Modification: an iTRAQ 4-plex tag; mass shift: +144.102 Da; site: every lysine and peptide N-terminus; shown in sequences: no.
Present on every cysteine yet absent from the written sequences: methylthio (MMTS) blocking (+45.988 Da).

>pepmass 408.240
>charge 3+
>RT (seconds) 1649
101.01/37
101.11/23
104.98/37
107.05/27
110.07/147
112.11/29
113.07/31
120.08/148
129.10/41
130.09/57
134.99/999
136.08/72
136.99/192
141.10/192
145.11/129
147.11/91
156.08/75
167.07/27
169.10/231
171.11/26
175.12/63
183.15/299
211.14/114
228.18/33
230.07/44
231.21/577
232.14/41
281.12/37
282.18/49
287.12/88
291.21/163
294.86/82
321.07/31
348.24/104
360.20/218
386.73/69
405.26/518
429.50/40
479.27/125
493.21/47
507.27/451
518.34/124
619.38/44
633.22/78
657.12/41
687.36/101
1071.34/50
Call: SQFPTLGGK
Chance of being right: 0.99
Other contenders: none
Formula: C50[13C]6H91N13[15N]2O15
Explained intensity: 35%
Cleavages seen: 8 of 8
Order taken from the database: none
Interpreted peaks: 291.21 y1+, 348.24 y2+, 405.26 y3+, 518.34 y4+, 619.38 y5+, 232.14 b1+, 360.20 b2+, 507.27 b3+, 687.36 b5-H2O+, 479.27 a3+, 120.08 imm(F), 145.11 cleaved tag

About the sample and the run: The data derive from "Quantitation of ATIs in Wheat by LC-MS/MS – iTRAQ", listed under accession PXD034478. The study's record names Triticum aestivum and Triticum turgidum subsp. durum. Conditions of this sample: material: wholemeal flour (grain); extract: total extractable protein (50% 1-propanol, Tris-HCl, DTT), tryptic peptides; itraq mix: control cultivar (114, 116) and ATI-silenced line (115, 117). Cleaved with trypsin. MS used: Q Exactive HF.